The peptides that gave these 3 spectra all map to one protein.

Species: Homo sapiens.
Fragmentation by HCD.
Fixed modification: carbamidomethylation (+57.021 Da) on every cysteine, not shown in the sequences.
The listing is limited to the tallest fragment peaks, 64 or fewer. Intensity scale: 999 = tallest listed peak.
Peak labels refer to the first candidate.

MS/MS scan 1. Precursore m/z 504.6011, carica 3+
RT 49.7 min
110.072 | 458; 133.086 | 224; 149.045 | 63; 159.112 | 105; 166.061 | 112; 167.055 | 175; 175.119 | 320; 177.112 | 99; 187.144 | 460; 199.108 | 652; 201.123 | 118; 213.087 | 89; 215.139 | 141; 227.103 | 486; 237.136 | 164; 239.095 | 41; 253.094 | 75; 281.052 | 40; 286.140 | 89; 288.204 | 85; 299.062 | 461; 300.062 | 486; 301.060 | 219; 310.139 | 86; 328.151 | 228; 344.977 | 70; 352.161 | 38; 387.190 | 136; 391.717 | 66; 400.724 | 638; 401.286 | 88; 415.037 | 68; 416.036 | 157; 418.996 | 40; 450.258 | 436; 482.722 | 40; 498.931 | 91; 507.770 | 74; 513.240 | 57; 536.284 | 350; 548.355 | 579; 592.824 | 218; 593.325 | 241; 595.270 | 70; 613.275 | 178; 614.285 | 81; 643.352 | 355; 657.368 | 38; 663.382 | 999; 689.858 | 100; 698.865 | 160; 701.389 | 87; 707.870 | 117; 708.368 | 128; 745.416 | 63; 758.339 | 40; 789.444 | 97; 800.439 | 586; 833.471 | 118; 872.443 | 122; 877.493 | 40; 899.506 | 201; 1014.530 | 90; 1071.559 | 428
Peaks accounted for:
* 110.072 = imm H
* 175.119 = y1
* 187.144 = int(TL-CO)
* 199.108 = a2
* 215.139 = int(TL)
* 227.103 = b2
* 237.136 = int(VH)
* 253.094 = int(HD)
* 286.140 = int(LGD)
* 288.204 = y2
* 310.139 = b3-H2O
* 328.151 = b3
* 352.161 = int(DVH)
* 387.190 = int(TLGD)
* 391.717 = y6-H2O 2+
* 400.724 = y6 2+
* 401.286 = y3
* 450.258 = y7 2+
* 482.722 = b9 2+
* 507.770 = y8 2+
* 536.284 = y9 2+
* 548.355 = y4
* 592.824 = y10 2+
* 593.325 = y10 2+ iso1
* 595.270 = b6-H2O
* 643.352 = y11 2+
* 663.382 = y5
* 698.865 = y12-H2O 2+
* 707.870 = y12 2+
* 708.368 = y12 2+ iso1
* 800.439 = y6
* 899.506 = y7
* 1014.530 = y8
* 1071.559 = y9
Candidates, best first:
- PETLGDVHDFLLR - near certain

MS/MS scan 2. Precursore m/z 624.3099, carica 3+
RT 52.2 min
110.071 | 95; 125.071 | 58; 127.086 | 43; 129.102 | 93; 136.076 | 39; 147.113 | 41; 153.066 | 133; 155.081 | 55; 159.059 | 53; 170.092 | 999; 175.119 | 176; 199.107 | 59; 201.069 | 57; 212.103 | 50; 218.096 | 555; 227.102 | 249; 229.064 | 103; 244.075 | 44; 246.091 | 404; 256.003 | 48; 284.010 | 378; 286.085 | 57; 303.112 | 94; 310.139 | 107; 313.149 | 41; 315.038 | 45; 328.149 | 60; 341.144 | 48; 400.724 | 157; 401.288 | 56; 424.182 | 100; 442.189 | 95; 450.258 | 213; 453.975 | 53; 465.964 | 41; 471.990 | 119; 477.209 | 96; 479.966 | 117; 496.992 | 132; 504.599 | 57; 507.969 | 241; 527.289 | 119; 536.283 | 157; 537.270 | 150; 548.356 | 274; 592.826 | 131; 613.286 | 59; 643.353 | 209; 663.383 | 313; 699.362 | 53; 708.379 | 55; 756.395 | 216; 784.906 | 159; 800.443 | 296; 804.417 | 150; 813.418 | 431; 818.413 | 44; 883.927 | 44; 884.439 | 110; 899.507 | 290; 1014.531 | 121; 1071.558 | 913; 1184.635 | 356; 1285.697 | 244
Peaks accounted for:
* 110.071 = imm H
* 127.086 = int(GP-CO)
* 155.081 = int(GP)
* 175.119 = y1
* 199.107 = int(PE-CO)
* 212.103 = int(GGP)
* 218.096 = a2
* 227.102 = int(PE)
* 229.064 = b2-NH3
* 246.091 = b2
* 286.085 = b3-NH3
* 303.112 = b3
* 310.139 = int(PET-H2O)
* 328.149 = int(PET)
* 341.144 = int(GGPE)
* 400.724 = y6 2+
* 401.288 = y3
* 450.258 = y7 2+
* 536.283 = y9 2+
* 548.356 = y4
* 592.826 = y10 2+
* 613.286 = int(PETLGD)
* 643.353 = y11 2+
* 663.383 = y5
* 699.362 = y12-NH3 2+
* 756.395 = y13 2+
* 784.906 = y14 2+
* 800.443 = y6
* 804.417 = y15-H2O 2+
* 813.418 = y15 2+
* 899.507 = y7
* 1014.531 = y8
* 1071.558 = y9
* 1184.635 = y10
* 1285.697 = y11
Candidates, best first:
- NMGGPETLGDVHDFLLR - near certain

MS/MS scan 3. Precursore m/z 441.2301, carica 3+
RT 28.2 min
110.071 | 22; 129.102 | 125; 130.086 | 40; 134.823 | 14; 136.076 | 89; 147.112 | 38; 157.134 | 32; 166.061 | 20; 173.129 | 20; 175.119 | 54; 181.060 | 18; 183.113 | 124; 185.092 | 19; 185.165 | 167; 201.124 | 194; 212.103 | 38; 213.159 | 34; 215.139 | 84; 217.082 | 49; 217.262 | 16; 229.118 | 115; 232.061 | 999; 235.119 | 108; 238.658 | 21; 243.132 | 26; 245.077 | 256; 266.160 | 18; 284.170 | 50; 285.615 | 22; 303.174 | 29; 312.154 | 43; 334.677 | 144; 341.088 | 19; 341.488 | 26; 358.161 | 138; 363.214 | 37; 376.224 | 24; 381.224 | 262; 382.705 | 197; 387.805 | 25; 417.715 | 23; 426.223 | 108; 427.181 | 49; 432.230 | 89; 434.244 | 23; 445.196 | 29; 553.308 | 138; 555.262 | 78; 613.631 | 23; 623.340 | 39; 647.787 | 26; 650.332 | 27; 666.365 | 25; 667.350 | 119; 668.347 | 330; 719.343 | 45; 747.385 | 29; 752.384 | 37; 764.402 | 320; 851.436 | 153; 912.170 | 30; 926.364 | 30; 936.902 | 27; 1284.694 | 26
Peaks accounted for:
* 110.071 = imm H
* 129.102 = y1-H2O
* 130.086 = y1-NH3
* 147.112 = y1
* 201.124 = a2
* 229.118 = b2
* 266.160 = y2-H2O
* 284.170 = y2
* 358.161 = b3
* 363.214 = y3-H2O
* 381.224 = y3
* 382.705 = y7 2+
* 426.223 = y8 2+
* 553.308 = y5
* 667.350 = y6
* 764.402 = y7
* 851.436 = y8
Candidates, best first:
- LDELSPNTAPHK - near certain

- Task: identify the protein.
  Ferrochelatase, mitochondrial (FECH, P22830).

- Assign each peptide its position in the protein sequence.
  NMGGPETLGDVHDFLLR (75-91), PETLGDVHDFLLR (79-91), LDELSPNTAPHK (147-158).

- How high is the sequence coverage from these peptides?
  Out of 423 residues, 29; that is 7%.